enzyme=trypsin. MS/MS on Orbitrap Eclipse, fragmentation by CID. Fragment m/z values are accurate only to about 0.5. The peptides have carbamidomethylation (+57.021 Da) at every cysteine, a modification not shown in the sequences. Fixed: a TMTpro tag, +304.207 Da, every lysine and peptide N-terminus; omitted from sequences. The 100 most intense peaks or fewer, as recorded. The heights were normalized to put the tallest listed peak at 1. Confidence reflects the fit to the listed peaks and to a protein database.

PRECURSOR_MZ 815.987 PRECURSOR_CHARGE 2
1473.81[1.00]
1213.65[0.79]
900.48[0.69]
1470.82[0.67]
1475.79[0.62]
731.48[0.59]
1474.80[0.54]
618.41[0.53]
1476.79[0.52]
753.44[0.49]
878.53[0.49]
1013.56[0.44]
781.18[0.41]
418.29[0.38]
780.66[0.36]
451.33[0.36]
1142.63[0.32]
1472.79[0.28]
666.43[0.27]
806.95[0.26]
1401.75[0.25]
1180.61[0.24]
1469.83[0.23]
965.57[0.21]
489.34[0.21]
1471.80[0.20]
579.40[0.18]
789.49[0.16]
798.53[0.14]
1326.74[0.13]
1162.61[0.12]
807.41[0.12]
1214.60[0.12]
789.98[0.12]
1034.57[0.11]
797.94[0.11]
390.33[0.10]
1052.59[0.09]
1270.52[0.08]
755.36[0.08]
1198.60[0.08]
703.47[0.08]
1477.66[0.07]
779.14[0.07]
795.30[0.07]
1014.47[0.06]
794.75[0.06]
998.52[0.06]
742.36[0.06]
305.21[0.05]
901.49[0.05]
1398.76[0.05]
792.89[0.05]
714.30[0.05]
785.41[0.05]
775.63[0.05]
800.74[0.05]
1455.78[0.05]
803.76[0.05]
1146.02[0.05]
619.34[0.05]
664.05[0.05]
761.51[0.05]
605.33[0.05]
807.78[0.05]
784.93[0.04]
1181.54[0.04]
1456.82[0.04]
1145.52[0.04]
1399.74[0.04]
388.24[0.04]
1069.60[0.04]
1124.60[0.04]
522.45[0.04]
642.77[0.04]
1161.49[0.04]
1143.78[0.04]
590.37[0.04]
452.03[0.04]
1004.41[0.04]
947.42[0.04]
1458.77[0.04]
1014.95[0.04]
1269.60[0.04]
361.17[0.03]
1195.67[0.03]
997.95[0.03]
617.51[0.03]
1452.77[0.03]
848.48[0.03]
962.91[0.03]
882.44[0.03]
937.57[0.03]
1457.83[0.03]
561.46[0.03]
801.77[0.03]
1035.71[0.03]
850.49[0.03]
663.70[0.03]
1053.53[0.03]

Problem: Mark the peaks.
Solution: 451.33 y1 +K, 579.40 y2 +Q, 666.43 y3 +S, 753.44 y4 +S, 900.48 y5 +F, 1013.56 y6 +I, 1142.63 y7 +E, 1213.65 y8 +A, 418.29 b1 +L, 489.34 b2 +A, 618.41 b3 +E, 731.48 b4 +I, 878.53 b5 +F, 965.57 b6 +S, 1052.59 b7 +S, 1180.61 b8 +Q, 561.46 y2-H2O, 882.44 y5-H2O, 1124.60 y7-H2O, 1195.67 y8-H2O, 1034.57 b7-H2O, 1162.61 b8-H2O, 390.33 a1, 590.37 a3, 703.47 a4, 850.49 a5, 937.57 a6, 806.95 parent-H2O++, 619.34 b3 13C, 901.49 y5 13C, 1014.47 y6 13C, 1035.71 b7-H2O 13C, 1053.53 b7 13C, 1143.78 y7 13C, 1181.54 b8 13C, 1214.60 y8 13C

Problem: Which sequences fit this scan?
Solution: LAEIFSSQK 0.99

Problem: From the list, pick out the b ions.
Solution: b1, b2, b3, b4, b5, b6, b7 and b8.

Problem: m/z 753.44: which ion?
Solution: The peak at m/z 753.44 belongs to y4, i.e. the last 4 residues (SSQK), charge 1+.